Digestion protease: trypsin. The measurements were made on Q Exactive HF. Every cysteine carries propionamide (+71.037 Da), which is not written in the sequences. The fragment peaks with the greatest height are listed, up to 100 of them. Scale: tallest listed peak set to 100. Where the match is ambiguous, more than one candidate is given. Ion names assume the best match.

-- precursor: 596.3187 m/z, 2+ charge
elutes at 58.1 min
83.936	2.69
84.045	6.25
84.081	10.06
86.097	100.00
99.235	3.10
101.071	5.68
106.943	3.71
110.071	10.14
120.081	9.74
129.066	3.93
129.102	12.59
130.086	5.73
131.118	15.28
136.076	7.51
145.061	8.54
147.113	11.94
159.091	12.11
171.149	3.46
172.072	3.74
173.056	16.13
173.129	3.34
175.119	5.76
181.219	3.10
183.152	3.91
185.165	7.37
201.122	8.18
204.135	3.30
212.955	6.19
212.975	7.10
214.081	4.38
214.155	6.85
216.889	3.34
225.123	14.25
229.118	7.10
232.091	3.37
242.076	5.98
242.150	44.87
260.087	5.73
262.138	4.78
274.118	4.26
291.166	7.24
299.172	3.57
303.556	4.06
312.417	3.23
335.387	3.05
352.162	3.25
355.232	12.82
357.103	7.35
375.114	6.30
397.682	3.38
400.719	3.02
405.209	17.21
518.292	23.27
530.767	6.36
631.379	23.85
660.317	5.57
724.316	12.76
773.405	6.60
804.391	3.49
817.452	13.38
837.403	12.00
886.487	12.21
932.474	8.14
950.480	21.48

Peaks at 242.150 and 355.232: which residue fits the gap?
Subtraction gives 113.082, which matches the residue mass of leucine or isoleucine (L/I) (113.084).

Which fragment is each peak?
* 147.113 = y1 +K
* 262.138 = y2 +D
* 724.316 = y6
* 837.403 = y7 +I
* 950.480 = y8 +L
* 242.150 = b2 +IQ
* 355.232 = b3 +L
* 129.102 = y1-H2O
* 130.086 = y1-NH3
* 660.317 = y6-CH4SO
* 773.405 = y7-CH4SO
* 886.487 = y8-CH4SO
* 932.474 = y8-H2O
* 530.767 = y9-H2O++
* 225.123 = b2-NH3
* 214.155 = a2
* 173.129 = int IS-CO
* 201.122 = int IS
* 229.118 = int LD
* 84.045 = immonium Q-NH3
* 84.081 = immonium K-NH3
* 86.097 = immonium L/I
* 101.071 = immonium Q

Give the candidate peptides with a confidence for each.
1. IQLISN[+0.9840]M[+15.9949]LDK 95%

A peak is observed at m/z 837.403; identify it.
The identity of the m/z 837.403 peak is y7: the last 7 residues (ISNMLDK), charge 1+.